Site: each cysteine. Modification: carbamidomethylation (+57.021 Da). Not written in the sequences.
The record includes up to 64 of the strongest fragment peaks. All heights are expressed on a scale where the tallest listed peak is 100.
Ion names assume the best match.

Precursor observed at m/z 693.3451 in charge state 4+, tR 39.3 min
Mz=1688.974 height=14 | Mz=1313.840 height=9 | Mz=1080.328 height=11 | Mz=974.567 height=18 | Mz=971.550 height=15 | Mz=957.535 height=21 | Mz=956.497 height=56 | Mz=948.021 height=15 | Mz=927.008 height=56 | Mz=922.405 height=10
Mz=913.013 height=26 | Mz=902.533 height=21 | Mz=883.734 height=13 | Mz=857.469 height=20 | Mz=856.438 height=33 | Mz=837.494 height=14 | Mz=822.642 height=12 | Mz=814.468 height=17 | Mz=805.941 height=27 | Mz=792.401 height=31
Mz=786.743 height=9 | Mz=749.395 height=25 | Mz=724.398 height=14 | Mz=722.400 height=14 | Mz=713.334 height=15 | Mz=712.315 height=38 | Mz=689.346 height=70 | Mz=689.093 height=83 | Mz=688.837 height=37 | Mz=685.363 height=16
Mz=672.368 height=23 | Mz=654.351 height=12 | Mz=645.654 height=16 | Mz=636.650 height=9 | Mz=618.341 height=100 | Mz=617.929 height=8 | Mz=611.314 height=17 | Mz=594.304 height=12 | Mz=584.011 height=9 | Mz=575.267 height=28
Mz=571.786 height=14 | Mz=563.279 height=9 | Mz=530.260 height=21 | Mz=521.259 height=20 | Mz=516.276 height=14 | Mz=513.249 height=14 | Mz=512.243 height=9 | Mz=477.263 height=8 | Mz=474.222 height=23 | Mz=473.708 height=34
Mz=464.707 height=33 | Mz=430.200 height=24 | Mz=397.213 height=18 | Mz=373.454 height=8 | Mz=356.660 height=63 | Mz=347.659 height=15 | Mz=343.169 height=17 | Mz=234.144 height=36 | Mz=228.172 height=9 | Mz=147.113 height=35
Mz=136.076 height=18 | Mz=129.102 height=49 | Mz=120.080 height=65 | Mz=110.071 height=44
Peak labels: 147.113 y1 +K, 234.144 y2 +S, 397.213 y3 +Y, 512.243 y4 +D, 611.314 y5 +V, 724.398 y6 +L, 516.276 y9(2+) +GHI, 856.438 y15(2+), 956.497 y17(2+) +SL, 575.267 b4, 712.315 b5 +H, 356.660 b5(2+), 430.200 b6(2+) +F, 473.708 b7(2+) +S, 530.260 b8(2+) +L, 129.102 y1-H2O, 347.659 b5-H2O(2+), 464.707 b7-H2O(2+), 688.837 p-H2O(4+), 689.093 p-NH3(4+), 110.071 Imm-H, 120.080 Imm-F, 136.076 Imm-Y, 689.346 p-NH3(4+) isotope
Peptide call: (+42.01)-DRFNHFSLTLNTNHGHILVDYSK
Confidence: secure
Alternatives: -
Mods: acetylation on the N-terminus
Formula: C124H184N36O37
Monoisotopic mass: 2769.3623 Da
Precursor error: -4.0 ppm
Cleavages seen: 12 of 22
Observed mass: 2769.351 Da

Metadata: Taxon: Homo sapiens. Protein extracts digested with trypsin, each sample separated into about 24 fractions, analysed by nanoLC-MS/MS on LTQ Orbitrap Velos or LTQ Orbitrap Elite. Digested with trypsin. These are HCD spectra.